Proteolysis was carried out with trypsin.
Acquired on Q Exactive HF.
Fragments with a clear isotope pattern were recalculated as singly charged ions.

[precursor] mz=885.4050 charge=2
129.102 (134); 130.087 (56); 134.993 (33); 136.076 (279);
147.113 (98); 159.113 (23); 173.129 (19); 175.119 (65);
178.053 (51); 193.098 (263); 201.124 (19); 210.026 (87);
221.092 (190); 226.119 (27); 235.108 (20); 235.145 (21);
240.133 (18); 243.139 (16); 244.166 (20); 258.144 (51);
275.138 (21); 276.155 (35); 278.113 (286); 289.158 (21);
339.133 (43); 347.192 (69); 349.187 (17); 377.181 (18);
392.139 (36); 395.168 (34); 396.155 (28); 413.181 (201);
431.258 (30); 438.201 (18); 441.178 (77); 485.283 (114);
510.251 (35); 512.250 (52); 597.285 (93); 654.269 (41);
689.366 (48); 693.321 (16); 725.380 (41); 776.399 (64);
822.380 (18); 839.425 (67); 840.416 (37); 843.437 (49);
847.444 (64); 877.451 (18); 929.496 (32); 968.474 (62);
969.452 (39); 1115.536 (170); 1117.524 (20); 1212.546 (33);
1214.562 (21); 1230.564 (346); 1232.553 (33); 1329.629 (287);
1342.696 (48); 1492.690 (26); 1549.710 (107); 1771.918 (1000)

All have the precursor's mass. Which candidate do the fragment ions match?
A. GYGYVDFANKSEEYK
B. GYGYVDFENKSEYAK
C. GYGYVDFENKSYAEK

Answer: C, GYGYVDFENKSYAEK. Matched b and y ions per candidate: 10 for A, 14 for B and 16 for C.

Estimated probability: 0.99
Peak assignments:
1230.564 y10
1329.629 y11
278.113 b3
136.076 immonium Y
193.098 a2
413.181 a4
221.092 b2
1115.536 y9
129.102 y1-H2O
1549.710 y13
147.113 y1
597.285 y5
441.178 b4
347.192 y3
839.425 y7
968.474 y8
130.087 y1-NH3
258.144 y2-H2O
725.380 y6
276.155 y2
510.251 y4
1212.546 y10-H2O
1492.690 y12
235.108 internal YA